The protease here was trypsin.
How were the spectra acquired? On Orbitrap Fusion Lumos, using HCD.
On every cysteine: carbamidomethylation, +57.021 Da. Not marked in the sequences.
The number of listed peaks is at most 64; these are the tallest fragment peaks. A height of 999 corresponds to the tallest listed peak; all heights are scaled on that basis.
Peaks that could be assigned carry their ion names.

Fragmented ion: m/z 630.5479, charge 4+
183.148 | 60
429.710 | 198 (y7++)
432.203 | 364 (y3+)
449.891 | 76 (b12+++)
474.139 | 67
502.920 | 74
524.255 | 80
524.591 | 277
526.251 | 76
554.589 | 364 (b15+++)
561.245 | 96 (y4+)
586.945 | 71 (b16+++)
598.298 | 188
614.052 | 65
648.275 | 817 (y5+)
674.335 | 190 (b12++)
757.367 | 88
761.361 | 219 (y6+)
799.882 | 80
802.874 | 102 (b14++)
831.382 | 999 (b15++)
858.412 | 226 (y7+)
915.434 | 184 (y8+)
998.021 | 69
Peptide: RPVSEPHRPM[Oxidation]SGPCGPISEPCR - probable
Mass error: -0.1 ppm; Explained intensity: 78%; Bond coverage: 7 of 21; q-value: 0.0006; Residues whose order the peaks leave open: R1-G12, P13-C14, P20-R22